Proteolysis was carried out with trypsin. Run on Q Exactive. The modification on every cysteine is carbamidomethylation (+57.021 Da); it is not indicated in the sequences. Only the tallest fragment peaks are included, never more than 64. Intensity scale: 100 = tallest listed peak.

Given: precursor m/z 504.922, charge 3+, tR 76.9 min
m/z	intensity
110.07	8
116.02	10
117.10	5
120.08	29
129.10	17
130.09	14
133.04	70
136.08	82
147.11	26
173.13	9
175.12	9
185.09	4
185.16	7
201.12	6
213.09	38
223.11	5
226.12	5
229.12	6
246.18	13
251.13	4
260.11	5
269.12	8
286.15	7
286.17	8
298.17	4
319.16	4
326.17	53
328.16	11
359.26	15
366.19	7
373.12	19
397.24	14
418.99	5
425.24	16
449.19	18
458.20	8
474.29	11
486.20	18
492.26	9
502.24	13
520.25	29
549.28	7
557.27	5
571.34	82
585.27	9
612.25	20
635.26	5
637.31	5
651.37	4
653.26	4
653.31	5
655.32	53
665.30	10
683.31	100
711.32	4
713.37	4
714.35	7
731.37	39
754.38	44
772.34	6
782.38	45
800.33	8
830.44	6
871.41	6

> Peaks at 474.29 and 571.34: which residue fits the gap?
Delta = 97.05; match: proline (P) (residue mass 97.05).

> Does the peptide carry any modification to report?
The answer is no.

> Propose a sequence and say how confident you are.
ERFSYVCPDLVK
Match confidence: very high, 99%

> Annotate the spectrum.
120.08 (imm. F) | 129.10 (y1-H2O) | 130.09 (y1-NH3) | 133.04 (imm. C(cam)) | 136.08 (imm. Y) | 147.11 (y1) | 185.09 (internal PD-CO) | 201.12 (internal DL-CO) | 213.09 (internal PD) | 229.12 (internal DL) | 246.18 (y2) | 260.11 (internal VC) | 269.12 (b2-NH3) | 286.15 (b2) | 286.17 (y5++) | 326.17 (internal PDL) | 359.26 (y3) | 366.19 (y6++) | 373.12 (internal CPD) | 425.24 (internal PDLV) | 474.29 (y4) | 486.20 (internal CPDL) | 492.26 (a4) | 502.24 (b4-H2O) | 520.25 (b4) | 571.34 (y5) | 655.32 (a5) | 665.30 (b5-H2O) | 683.31 (b5) | 713.37 (y6-H2O) | 714.35 (y6-NH3) | 731.37 (y6) | 754.38 (a6) | 782.38 (b6) | 830.44 (y7)

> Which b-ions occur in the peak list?
b2, b4, b5 and b6.